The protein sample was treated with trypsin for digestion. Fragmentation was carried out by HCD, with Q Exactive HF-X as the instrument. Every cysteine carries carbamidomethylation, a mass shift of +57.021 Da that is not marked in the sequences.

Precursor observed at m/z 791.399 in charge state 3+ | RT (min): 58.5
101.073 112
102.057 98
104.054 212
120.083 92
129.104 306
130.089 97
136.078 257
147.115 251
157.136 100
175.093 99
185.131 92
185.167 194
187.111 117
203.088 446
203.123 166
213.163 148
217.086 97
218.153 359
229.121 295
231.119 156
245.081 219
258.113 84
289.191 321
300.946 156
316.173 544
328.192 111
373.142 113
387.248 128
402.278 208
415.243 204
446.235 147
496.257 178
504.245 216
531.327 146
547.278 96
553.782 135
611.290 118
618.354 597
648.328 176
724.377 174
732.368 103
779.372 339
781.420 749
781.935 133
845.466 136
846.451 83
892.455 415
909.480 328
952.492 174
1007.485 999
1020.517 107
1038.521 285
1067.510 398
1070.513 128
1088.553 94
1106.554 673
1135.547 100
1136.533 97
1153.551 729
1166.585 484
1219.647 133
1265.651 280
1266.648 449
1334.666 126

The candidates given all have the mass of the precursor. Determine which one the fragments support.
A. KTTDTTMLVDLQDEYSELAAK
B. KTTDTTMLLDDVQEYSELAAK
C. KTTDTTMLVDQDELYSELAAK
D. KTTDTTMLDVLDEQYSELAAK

KTTDTTMLDVLDEQYSELAAK, option D. Ion types: b and y; matched: 15 for A, 12 for B, 13 for C and 19 for D.

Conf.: 99%
Fragment matches:
101.073 immonium Q
102.057 immonium E
104.054 immonium M
129.104 y1-H2O
130.089 y1-NH3
136.078 immonium Y
147.115 y1
157.136 LA-CO internal
185.131 LA internal
185.167 VL-CO internal
213.163 VL internal
217.086 TD internal
218.153 y2
229.121 LD internal
245.081 DE internal
258.113 EQ internal
289.191 y3
328.192 LDV internal
373.142 DEQ internal
402.278 y4
446.235 y8-H2O++
504.245 b9++
547.278 b5
553.782 b10++
618.354 y6
648.328 b6
779.372 b7
781.420 y7
892.455 b8
909.480 y8
1007.485 b9
1020.517 y9-H2O
1038.521 y9
1088.553 b10-H2O
1106.554 b10
1135.547 y10-H2O
1136.533 y10-NH3
1153.551 y10
1219.647 b11
1266.648 y11
1334.666 b12